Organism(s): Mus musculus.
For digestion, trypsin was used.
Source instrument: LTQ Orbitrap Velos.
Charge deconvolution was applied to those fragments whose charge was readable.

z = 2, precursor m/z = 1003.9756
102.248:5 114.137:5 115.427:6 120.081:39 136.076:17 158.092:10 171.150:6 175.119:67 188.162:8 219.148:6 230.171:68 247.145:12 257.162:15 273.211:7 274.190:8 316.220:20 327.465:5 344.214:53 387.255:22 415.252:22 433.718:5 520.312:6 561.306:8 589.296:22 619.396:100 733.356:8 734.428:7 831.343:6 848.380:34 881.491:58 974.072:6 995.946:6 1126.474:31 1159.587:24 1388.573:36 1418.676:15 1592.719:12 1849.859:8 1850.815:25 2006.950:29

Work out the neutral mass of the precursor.
By the relation M = (m/z − 1.00728) × 2, M is 2005.937 Da.

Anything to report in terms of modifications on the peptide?
Yes, it bears a TMT 6/10/11-plex tag on the N-terminus and propionamide on C3.

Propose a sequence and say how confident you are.
[+229.1629]-NAC[+71.0371]GSDYDFDVFVVR
Reliability: 0.99

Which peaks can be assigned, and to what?
y5 = 619.396 | intact tag = 230.171 | y1 = 175.119 | y7 = 881.491 | b1 = 344.214 | imm F = 120.081 | b10 = 1388.573 | b6 = 848.380 | b8 = 1126.474 | precursor = 2006.950 | y9 = 1159.587 | a2 = 387.255 | b2 = 415.252 | b3 = 589.296 | a1 = 316.220 | imm Y = 136.076 | y12 = 1418.676 | y2-NH3 = 257.162 | internal VF = 247.145 | y13 = 1592.719 | y1-NH3 = 158.092 | b5 = 733.356 | y2 = 274.190 | a3 = 561.306 | y6 = 734.428 | b6-NH3 = 831.343

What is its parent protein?
NADH dehydrogenase [ubiquinone] flavoprotein 1, mitochondrial (Ndufv1, Q91YT0), residues 185 to 199.